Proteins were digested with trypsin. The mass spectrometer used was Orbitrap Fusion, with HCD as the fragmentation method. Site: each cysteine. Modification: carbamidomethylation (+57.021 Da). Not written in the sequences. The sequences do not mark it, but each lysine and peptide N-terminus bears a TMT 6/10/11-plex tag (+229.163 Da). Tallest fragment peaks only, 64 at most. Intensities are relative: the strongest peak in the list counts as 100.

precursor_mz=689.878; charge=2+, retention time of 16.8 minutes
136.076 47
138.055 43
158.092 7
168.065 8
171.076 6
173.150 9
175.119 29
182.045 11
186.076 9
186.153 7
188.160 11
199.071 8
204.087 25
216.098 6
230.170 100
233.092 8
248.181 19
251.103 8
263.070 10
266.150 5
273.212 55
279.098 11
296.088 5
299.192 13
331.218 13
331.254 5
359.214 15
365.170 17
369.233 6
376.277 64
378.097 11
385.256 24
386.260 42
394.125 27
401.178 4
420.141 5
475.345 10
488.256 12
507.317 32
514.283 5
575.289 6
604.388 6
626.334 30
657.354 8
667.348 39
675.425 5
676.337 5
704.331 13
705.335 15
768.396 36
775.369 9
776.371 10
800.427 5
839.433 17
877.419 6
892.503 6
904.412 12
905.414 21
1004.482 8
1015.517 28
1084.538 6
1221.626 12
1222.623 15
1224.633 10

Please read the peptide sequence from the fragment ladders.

A neutral mass of 1377.741 Da follows from the precursor at m/z 689.878 with charge 2+.

The y ladder begins at 19.018 (water plus a proton) and is read from the C-terminus:
y1 376.277: +357.259 = K(+229.16)
y2 475.345: +99.068 = V
y3 604.388: +129.043 = E
y4 675.425: +71.037 = A
Step from the last y ion to MH+: 703.32 = residues not identified by this step

Starting from a proton (1.007), the b series reads from the N-terminus:
b1 359.214: +358.207 = E with the terminal +229.16
b2 488.256: +129.042 = E
b3 575.289: +87.033 = S
b4 704.331: +129.042 = E
b5 775.369: +71.038 = A
b6 904.412: +129.043 = E
Interval from the last b ion to the full peptide (MH+ less H2O): 456.33 = a gap that may be K(+229.16) + V (this step gives no order)

Match = EESEAEVK, mass (calc.) = 1377.739 Da.

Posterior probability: 99%
Annotated peaks: 230.170 (cleaved tag), 331.218 (a1), 359.214 (b1), 376.277 (y1), 475.345 (y2), 488.256 (b2), 575.289 (b3), 604.388 (y3), 675.425 (y4), 676.337 (a4), 704.331 (b4), 775.369 (b5), 904.412 (b6)